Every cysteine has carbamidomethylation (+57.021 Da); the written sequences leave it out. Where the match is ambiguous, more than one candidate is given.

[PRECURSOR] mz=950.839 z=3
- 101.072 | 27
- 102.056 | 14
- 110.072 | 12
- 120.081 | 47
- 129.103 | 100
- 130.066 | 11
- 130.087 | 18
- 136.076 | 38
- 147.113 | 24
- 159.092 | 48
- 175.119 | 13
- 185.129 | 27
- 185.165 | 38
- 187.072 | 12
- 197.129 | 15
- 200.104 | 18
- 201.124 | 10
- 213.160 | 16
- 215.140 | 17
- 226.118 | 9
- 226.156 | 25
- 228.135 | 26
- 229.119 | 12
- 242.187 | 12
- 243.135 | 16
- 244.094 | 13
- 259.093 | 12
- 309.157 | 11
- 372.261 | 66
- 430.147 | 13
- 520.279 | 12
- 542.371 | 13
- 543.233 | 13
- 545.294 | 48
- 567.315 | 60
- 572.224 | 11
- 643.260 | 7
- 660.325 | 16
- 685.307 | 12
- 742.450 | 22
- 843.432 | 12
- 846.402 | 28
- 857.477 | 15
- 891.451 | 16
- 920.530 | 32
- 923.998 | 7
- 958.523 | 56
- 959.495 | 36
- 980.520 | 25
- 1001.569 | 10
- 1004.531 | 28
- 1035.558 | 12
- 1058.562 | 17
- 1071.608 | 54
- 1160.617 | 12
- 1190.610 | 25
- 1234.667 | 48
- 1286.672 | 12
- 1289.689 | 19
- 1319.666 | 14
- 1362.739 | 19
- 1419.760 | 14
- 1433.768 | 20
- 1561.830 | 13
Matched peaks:
m/z 101.072: Q immonium
m/z 102.056: E immonium
m/z 129.103: y1-H2O
m/z 130.087: y1-NH3
m/z 136.076: Y immonium
m/z 147.113: y1
m/z 159.092: W immonium
m/z 187.072: internal DA
m/z 197.129: internal IT-H2O
m/z 200.104: internal QA
m/z 215.140: internal IT
m/z 226.156: internal PK
m/z 228.135: internal VQ
m/z 242.187: b2
m/z 243.135: internal LE
m/z 259.093: internal EE
m/z 372.261: y3
m/z 520.279: b4
m/z 542.371: y5
m/z 742.450: y7
m/z 857.477: y8
m/z 891.451: b7
m/z 923.998: y16^2
m/z 958.523: y9
m/z 1004.531: b8
m/z 1071.608: y10
m/z 1190.610: b9
m/z 1234.667: y11
m/z 1289.689: b10
m/z 1362.739: y12
m/z 1433.768: y13
m/z 1561.830: y14
Candidate sequences:
1. IKDYLEELWVQAQYITDAEGLPKK, 0.99
PTMs: none
Calculated monoisotopic mass: 2849.4851 Da
Explained intensity: 58%
Cleavages seen: 16 of 23
Source protein: E3 ubiquitin-protein ligase RNF213 (RNF213, Q63HN8)
Taxon: Homo sapiens
Neutral mass: 2849.495 Da

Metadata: Derived from Homo sapiens. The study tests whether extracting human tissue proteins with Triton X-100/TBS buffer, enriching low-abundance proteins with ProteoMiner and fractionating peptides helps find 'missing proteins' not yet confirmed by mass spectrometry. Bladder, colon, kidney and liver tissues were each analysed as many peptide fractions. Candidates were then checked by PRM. Recorded for this sample: material: kidney tissue; method: LC-MS/MS, Q Exactive HF. Enzymatic digestion was performed using trypsin. Fragmentation was done with HCD.